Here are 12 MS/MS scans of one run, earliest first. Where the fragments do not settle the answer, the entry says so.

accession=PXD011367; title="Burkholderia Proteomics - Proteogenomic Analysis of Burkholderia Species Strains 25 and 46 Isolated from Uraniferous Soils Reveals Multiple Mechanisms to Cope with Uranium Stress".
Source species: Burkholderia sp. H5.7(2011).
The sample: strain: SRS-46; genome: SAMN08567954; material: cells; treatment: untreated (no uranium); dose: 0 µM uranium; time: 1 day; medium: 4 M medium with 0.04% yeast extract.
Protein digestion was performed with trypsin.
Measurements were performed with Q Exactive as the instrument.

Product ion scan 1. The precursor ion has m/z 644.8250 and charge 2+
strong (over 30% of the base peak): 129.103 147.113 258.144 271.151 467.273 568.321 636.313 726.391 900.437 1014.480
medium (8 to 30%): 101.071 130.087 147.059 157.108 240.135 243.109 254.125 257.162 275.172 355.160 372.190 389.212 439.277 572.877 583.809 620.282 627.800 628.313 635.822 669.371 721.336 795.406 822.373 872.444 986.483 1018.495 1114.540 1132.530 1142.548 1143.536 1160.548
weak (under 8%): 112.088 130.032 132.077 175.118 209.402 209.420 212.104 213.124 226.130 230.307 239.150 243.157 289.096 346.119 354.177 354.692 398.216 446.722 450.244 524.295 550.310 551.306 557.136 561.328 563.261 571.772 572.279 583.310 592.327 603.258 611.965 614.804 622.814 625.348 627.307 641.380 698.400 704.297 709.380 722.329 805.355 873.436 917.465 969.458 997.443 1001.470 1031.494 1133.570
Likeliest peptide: unidentified

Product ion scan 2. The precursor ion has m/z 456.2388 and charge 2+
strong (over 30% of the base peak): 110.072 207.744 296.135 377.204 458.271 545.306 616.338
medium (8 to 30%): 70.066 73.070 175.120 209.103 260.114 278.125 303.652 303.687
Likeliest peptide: ASHASPSVR
Confidence: 0.98
Fragment ions: 616.34 is y6 | 377.20 is y7++ | 110.07 is immonium H | 545.31 is y5 | 458.27 is y4 | 296.14 is b3 | 175.12 is y1 | 70.07 is immonium P | 278.13 is b3-H2O | 209.10 is HA internal

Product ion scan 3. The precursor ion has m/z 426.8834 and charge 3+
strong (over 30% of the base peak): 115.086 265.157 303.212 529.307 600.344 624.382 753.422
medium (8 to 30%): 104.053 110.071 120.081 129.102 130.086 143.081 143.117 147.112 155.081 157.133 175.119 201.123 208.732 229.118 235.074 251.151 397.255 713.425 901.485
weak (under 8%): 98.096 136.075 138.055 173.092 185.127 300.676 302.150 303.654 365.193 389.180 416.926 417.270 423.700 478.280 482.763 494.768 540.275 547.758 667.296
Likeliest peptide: AAM[+15.9949]SGMLAPEKR via the M+1 peak
Confidence: 0.90
Fragment ions: 529.31 is y4 | 600.34 is y5 | 115.09 is a2 | 303.21 is y2 | 265.16 is y4++ | 143.08 is b2 | 175.12 is y1 | 713.43 is y6 | 157.13 is LA-CO internal | 104.05 is immonium M | 235.07 is M[+15.9949]S internal | 901.49 is y8 | 494.77 is y9++ | 300.68 is y5++ | 185.13 is LA internal | 302.15 is GML internal

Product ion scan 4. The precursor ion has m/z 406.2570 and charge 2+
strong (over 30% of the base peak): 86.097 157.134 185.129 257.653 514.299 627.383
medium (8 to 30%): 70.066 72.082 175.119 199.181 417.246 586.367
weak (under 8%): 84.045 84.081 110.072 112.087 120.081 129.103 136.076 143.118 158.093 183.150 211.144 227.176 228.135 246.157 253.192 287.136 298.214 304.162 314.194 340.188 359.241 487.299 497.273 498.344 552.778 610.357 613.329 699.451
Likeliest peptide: AILPLER
Confidence: 0.40
Also possible: ALLPLER 0.40
Mass alone cannot separate the I and L versions.
Fragment ions under the best match: 86.10 is immonium L/I | 514.30 is y4 | 157.13 is a2 | 185.13 is b2 | 627.38 is y5 | 257.65 is y4++ | 175.12 is y1 | 70.07 is immonium P | 199.18 is IL-CO internal | 417.25 is y3 | 227.18 is IL internal | 497.27 is y4-NH3 | 314.19 is y5++ | 183.15 is LP-CO internal | 211.14 is LP internal | 304.16 is y2 | 298.21 is b3 | 84.05 is immonium E-H2O | 340.19 is PLE internal | 158.09 is y1-NH3 | 287.14 is y2-NH3 | 610.36 is y5-NH3 | 112.09 is immonium R-NH3

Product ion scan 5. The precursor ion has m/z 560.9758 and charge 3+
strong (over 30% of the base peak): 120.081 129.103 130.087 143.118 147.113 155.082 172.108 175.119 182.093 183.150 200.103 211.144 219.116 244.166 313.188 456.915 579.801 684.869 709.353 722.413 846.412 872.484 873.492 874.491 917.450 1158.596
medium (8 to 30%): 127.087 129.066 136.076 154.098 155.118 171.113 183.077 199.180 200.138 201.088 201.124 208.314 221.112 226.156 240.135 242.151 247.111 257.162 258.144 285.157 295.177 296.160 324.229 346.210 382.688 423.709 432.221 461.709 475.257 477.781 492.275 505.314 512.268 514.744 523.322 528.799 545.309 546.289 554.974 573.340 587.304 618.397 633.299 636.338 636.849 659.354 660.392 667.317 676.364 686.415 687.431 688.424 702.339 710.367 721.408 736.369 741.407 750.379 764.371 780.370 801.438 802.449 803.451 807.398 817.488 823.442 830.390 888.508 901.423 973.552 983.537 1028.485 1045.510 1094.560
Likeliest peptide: unassigned

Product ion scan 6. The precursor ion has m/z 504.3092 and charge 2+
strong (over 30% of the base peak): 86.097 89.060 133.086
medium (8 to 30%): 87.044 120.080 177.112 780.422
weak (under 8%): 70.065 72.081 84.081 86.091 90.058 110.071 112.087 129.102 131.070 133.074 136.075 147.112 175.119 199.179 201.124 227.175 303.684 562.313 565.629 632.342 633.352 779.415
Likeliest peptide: unassigned

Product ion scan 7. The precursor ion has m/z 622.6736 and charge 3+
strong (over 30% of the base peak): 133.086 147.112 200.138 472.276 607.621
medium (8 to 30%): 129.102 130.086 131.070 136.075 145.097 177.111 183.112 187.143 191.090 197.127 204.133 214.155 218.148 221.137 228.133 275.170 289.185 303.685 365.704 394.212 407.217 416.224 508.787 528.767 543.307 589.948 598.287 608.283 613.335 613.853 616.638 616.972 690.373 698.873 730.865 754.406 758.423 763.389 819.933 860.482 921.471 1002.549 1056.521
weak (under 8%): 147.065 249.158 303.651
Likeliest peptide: NLLEGGLLHEDVTTVAGK
Confidence: 0.90
Fragment ions: 200.14 is a2 | 147.11 is y1 | 129.10 is y1-H2O | 228.13 is b2 | 819.93 is y16++ | 763.39 is y15++ | 528.77 is y10++ | 1056.52 is y10 | 130.09 is y1-NH3 | 204.13 is y2 | 698.87 is y14++ | 275.17 is y3
Likely co-fragmented peptide: QIAAGIFAPLDK, 2+, precursor 622.36. Ions: 472.28 is y4 | 543.31 is y5 | 690.37 is y6 | 860.48 is y8 | 1002.55 is y10

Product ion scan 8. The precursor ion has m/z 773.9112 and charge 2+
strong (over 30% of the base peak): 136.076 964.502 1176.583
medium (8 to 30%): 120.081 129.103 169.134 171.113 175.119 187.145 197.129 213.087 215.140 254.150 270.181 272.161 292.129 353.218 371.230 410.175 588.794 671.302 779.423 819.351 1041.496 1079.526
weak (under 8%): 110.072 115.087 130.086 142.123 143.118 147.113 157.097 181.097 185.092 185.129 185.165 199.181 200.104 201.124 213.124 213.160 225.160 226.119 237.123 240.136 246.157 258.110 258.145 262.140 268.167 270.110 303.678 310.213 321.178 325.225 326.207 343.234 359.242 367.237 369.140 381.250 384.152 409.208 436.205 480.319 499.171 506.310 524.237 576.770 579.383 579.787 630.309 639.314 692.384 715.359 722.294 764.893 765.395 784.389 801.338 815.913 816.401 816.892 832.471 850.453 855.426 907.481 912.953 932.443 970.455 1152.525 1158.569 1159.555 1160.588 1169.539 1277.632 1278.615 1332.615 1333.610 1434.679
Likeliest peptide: unknown
Part of the spectrum fits: ITYQADALFDFDK, 2+, precursor 773.88. Ions: 147.11 is y1 | 215.14 is b2 | 262.14 is y2 | 409.21 is y3 | 524.24 is y4 | 671.30 is y5 | 784.39 is y6 | 855.43 is y7 | 970.46 is y8 | 1041.50 is y9 | 1332.62 is y11

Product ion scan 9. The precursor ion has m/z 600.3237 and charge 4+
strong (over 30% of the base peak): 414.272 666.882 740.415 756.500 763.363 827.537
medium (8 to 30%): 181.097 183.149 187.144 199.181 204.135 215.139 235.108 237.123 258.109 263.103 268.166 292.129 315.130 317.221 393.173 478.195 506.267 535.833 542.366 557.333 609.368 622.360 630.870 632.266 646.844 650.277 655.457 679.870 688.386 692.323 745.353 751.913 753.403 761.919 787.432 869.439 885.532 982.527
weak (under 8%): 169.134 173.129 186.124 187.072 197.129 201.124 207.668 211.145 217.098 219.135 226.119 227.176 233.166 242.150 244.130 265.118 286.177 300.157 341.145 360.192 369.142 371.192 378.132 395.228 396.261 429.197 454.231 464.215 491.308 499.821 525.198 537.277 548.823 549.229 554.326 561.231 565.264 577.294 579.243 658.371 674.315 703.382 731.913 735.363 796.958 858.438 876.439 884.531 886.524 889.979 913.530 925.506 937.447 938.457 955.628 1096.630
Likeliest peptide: unassigned

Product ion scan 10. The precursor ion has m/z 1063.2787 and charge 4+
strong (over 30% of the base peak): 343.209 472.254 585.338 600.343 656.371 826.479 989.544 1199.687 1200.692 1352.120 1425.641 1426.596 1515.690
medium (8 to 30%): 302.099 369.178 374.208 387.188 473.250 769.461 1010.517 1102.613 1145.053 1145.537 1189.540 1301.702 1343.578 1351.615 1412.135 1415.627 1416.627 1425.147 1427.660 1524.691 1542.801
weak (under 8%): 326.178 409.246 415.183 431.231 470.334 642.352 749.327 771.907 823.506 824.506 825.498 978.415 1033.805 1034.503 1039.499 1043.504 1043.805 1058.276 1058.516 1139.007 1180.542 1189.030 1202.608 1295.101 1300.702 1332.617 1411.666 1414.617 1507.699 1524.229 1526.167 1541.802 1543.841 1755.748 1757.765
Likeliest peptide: unidentified

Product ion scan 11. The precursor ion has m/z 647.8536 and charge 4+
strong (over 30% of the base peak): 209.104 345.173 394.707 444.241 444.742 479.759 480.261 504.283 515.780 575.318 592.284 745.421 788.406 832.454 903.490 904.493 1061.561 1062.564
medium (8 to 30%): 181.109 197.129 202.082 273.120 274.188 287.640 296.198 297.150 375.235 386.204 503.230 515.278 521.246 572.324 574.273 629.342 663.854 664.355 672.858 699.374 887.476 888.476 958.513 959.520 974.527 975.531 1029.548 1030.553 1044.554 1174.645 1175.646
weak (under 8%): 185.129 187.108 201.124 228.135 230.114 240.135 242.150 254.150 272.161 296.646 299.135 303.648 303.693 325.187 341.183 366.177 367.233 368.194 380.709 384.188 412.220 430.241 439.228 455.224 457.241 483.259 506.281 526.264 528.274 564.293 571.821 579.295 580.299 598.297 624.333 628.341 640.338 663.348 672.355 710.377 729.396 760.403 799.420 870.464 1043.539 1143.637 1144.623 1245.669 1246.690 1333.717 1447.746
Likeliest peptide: no confident match

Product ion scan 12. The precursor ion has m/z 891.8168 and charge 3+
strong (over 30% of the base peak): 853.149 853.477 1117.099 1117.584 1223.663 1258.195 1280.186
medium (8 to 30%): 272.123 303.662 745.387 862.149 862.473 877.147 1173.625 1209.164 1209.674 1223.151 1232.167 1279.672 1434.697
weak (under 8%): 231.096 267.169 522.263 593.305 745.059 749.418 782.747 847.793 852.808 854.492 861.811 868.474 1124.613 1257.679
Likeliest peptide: unidentified